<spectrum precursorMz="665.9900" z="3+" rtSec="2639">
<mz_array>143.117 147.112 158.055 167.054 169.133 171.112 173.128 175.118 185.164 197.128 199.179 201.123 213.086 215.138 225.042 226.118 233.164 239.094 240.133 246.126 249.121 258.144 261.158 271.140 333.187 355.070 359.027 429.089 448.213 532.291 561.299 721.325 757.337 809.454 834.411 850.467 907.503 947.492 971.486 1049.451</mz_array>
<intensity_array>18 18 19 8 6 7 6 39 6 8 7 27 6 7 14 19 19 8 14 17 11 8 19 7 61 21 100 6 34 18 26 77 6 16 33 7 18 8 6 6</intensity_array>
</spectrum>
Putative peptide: (+43.01)-NLNEKDYELLC(+57.02)LDGTR [90%]
PTMs: carbamylation on the N-terminus and carbamidomethylation on C11
Chemical formula: C83H134N24O31S
Theoretical neutral mass: 1994.9368 Da
Precursor error: +5.7 ppm
Cleavages seen: 10 of 15
Source protein: Serotransferrin (TF, P02787)
Species: Homo sapiens
Precursor neutral mass: 1994.948 Da
Residues whose order the peaks leave open: N3-D6, Y7-E8, G14-T15
Assigned peaks:
ion	m/z
y1	175.118
y3	333.187
y4	448.213
y5	561.299
y6	721.325
y7	834.411
y8	947.492
b1	158.055
b2	271.140
b6	757.337
b8	1049.451
internal-EK-H2O	240.133
internal-EK	258.144

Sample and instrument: This one is from Homo sapiens. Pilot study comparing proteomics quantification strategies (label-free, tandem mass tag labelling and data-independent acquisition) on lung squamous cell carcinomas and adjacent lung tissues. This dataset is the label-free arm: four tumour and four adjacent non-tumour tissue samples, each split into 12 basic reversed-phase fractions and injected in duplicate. The sample: material: lung tissue; clinical group: lung squamous cell carcinoma tumor; method: label-free LC-MS/MS, Q Exactive, basic reversed-phase fractionation; fraction: bRPLC fraction 11. Proteins were proteolysed with trypsin. Frag. method: HCD.